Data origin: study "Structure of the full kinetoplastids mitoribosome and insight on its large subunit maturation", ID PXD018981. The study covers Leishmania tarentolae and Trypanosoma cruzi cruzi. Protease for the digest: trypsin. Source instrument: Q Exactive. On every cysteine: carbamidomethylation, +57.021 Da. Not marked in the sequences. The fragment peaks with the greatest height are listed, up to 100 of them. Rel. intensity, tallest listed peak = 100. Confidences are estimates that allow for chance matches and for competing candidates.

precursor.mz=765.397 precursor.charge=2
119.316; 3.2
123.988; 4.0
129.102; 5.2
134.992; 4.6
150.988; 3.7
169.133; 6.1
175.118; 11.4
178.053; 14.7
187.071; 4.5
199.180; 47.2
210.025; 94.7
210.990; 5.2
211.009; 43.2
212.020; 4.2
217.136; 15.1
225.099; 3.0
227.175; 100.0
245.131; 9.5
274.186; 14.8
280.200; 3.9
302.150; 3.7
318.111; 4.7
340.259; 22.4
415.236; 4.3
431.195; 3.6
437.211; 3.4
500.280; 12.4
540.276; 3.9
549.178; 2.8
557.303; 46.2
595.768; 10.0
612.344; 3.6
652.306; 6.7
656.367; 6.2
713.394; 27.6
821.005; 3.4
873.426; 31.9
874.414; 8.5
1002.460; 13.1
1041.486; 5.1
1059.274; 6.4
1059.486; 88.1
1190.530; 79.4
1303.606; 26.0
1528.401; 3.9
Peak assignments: y1 = 175.118; internal-GE = 187.071; a2 = 199.180; internal-IM-CO = 217.136; b2 = 227.175; internal-IM = 245.131; y2 = 274.186; internal-IMG = 302.150; internal-MGE = 318.111; b3 = 340.259; internal-LIMG = 415.236; internal-IMGE = 431.195; y8++ = 437.211; y4 = 500.280; y5-NH3 = 540.276; y5 = 557.303; y11++ = 595.768; y12++ = 652.306; y6 = 656.367; y7 = 713.394; y8 = 873.426; b8 = 874.414; y9 = 1002.460; y10-H2O = 1041.486; y10 = 1059.486; y11 = 1190.530; y12 = 1303.606
Candidate sequences:
  LLIMGECGVGPEVR | 0.99
PTMs: only the fixed ones | Intensity explained: 74% | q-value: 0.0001 | Order not fixed by the main ion series: P11-E12